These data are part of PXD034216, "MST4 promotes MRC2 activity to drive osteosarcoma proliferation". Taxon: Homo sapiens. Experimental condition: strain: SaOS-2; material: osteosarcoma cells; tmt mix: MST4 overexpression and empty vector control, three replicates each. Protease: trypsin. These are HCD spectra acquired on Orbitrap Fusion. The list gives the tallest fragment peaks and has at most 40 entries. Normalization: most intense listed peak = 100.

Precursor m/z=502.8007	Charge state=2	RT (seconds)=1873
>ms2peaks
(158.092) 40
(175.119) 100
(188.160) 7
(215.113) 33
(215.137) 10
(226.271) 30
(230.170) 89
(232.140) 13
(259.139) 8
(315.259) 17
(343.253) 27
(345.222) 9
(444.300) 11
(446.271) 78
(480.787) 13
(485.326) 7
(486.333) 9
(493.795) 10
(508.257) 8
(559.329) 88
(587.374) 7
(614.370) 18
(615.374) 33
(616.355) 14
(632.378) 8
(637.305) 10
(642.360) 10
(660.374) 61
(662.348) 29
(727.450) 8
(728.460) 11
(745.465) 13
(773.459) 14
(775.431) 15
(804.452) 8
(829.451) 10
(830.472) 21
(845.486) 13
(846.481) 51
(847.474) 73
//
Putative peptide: [TMT6plex]-LTDTLGR (prob. 0.98)
Mods: a TMT 6/10/11-plex tag on the N-terminus
Molecular formula: C40[13C]4H78N11[15N]O14
Calculated mass: 1003.5865 Da
Share of listed intensity explained: 66%
Bonds covered: 6 of 6
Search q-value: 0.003
Order not fixed by the main ion series: none
Marked peaks:
mz,ion
158.092,y1-NH3
175.119,y1
215.113,y2-NH3
215.137,int TL
230.170,tag ion
232.140,y2
315.259,a1
343.253,b1
345.222,y3
444.300,b2
446.271,y4
493.795,precursor-H2O++
559.329,b3
632.378,a4
642.360,b4-H2O
660.374,b4
662.348,y6
745.465,a5
773.459,b5
830.472,b6